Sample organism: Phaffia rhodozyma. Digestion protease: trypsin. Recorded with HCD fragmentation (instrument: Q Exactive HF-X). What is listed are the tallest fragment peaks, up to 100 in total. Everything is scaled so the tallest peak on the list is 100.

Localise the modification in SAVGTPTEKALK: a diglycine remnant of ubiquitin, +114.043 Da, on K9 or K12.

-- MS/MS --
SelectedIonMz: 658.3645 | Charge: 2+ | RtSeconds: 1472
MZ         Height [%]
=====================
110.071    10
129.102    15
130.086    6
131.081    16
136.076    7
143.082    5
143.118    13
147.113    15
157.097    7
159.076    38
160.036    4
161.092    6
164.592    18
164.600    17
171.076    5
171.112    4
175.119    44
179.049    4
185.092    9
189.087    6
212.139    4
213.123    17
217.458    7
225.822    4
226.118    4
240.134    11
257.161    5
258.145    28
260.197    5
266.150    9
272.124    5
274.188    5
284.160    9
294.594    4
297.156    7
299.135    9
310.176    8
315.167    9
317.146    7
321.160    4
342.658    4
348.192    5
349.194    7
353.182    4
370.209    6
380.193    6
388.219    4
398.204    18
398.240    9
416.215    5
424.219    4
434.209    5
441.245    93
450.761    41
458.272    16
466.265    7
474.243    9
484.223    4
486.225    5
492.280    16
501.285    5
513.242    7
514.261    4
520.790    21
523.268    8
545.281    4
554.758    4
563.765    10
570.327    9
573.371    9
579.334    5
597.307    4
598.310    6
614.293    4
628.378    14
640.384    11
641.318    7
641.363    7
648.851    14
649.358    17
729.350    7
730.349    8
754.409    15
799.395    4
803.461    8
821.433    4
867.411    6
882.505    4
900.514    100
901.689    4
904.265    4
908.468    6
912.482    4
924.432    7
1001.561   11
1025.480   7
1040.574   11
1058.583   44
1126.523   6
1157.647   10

Judged by y1 at 147.113 and y2 at 260.197, the fit is to K9 and not to K12. The site is K9, that is, SAVGTPTEK[GG]ALK.

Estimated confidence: firm, 99%
Ion assignments:
900.514,y7
1058.583,y9
450.761,y7++
159.076,b2
258.145,b3
520.790,y9-H2O++
398.204,b5-H2O
649.358,parent-H2O++
131.081,a2
492.280,y8-H2O++
147.113,y1
754.409,int PTEK[GG]AL
129.102,y1-H2O
143.118,int AV-CO
1040.574,y9-H2O
240.134,b3-H2O
1001.561,y8
1157.647,y10
315.167,b4
573.371,y4
570.327,y10-H2O++
803.461,y6
297.156,b4-H2O
157.097,int VG
130.086,y1-NH3
260.197,y2
416.215,b5
579.334,y10++
501.285,y8++
171.112,int AV
388.219,a5
882.505,y7-H2O